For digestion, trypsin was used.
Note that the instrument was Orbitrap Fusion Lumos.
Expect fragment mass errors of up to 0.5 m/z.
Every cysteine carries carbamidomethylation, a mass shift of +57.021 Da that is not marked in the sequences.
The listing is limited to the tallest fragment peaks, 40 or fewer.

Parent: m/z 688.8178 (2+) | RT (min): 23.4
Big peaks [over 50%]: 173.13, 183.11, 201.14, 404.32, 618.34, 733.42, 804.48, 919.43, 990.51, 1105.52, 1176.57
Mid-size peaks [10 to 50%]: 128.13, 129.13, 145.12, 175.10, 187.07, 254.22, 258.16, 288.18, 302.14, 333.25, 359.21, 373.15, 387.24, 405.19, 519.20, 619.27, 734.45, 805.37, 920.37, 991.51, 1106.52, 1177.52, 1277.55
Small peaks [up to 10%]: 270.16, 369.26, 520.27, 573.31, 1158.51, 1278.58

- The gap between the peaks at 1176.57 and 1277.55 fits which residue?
  The gap equals 100.98 and corresponds to threonine (T), which has a residue mass of 101.05.

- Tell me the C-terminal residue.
  R (arginine).

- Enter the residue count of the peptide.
  Residues: 14.

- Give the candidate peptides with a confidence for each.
  1. VTADADADVDAGTR 99%

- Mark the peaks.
  y4 (404.32), y9 (919.43), a2 (173.13), y8 (804.48), y12 (1176.57), y6 (618.34), y11 (1105.52), y10 (990.51), y7 (733.42), b2-H2O (183.11), b2 (201.14), y12 M+1 (1177.52), y9 M+1 (920.37), y8 M+1 (805.37), y11 M+1 (1106.52), b3-H2O (254.22), y5 (519.20), y10 M+1 (991.51), y7 M+1 (734.45), b4 (387.24), y4 M+1 (405.19), y3 (333.25), y13 (1277.55), y1 (175.10), y6 M+1 (619.27), y2-H2O (258.16), a4 (359.21), y12-H2O (1158.51), b4-H2O (369.26), y5 M+1 (520.27), b6 (573.31), y13 M+1 (1278.58)